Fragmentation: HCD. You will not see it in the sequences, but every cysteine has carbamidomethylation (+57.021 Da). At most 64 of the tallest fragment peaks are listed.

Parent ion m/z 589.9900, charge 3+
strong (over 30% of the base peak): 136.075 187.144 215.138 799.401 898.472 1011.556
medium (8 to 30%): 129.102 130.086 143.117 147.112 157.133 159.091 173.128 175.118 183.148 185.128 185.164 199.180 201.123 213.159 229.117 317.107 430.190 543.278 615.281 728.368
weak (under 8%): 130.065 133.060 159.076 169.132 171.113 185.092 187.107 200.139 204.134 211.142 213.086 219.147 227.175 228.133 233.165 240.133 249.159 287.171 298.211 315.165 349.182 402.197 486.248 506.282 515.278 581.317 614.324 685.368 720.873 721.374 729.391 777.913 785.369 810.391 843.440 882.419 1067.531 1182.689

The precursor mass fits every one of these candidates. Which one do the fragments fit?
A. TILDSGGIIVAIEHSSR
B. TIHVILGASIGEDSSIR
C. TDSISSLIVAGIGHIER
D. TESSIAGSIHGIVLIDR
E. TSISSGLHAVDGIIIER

TILDSGGIIVAIEHSSR, listed as A. For the b and y ions, the match counts are 10 for A, 2 for B, 1 for C, 1 for D and 1 for E.

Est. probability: 0.99
Explained peaks: 175.118: y1; 349.182: y3; 615.281: y5; 728.368: y6; 799.401: y7; 898.472: y8; 1011.556: y9; 506.282: y9 2+; 720.873: y14 2+; 215.138: b2; 187.144: a2; 143.117: internal GI-CO; 157.133: internal AI-CO; 171.113: internal GI; 185.128: internal AI; 185.164: internal IV-CO; 199.180: internal IL-CO; 201.123: internal LD-CO; 213.159: internal IV; 227.175: internal IL; 228.133: internal GGI; 229.117: internal LD; 315.165: internal SGGI; 317.107: internal DSGG; 721.374: y14 2+ 13C